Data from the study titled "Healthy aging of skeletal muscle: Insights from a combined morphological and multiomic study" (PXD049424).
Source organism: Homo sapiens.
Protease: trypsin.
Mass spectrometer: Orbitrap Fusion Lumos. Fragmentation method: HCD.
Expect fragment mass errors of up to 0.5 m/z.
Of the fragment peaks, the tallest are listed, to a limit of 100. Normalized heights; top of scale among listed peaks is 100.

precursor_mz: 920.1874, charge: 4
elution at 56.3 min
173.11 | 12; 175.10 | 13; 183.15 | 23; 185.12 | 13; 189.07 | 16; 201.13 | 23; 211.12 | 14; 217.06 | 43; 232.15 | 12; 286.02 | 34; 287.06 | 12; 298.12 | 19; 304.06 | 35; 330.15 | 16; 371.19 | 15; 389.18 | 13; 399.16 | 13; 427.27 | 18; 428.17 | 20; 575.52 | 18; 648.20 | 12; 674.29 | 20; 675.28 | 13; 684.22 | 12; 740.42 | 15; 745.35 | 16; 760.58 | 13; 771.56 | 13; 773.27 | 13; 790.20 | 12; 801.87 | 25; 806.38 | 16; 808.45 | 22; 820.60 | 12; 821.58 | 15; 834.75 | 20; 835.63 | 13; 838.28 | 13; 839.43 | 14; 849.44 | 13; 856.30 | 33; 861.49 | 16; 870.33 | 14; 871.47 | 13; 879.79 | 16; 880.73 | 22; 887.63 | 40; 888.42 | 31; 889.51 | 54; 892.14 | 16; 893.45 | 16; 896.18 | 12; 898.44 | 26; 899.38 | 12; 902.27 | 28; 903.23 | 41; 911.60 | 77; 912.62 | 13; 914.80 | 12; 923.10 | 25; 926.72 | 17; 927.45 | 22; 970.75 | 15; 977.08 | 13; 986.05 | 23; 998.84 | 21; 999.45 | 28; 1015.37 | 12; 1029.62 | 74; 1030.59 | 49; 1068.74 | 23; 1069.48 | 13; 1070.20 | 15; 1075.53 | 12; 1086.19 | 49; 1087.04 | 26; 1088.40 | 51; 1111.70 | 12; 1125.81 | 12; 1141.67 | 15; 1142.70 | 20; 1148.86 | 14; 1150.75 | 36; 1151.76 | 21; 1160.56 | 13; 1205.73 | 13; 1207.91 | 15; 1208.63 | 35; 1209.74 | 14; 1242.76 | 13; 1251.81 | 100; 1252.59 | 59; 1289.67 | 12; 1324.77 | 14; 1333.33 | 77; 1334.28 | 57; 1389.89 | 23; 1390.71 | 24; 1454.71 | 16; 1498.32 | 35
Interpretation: SESLGPISELYSDELSEPEHEAARPVYPPHEGR
Match confidence: confident, 99%
Modifications: none
Mass error: -2.1 ppm
Intensity explained: 29%
Bonds covered: 14 of 32
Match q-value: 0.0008
From protein: Caveolae-associated protein 4 (CAVIN4, Q5BKX8)
Precursor neutral mass: 3676.720 Da
Peak assignments: y1 = 175.10, a2 = 189.07, b2 = 217.06, y2 = 232.15, b3-18 or b6^2 = 286.02, b3 = 304.06, b4-18 = 399.16, y6-18 = 674.29, b7 = 684.22, b8 = 771.56, y14^2 = 808.45, y23^3 = 889.51, y17^2 = 986.05, y18^2 = 1029.62, y19^2 = 1086.19, y30^3 = 1125.81, y20^2 = 1150.75, y22^2 = 1251.81, y23^2 = 1333.33, y24^2 = 1389.89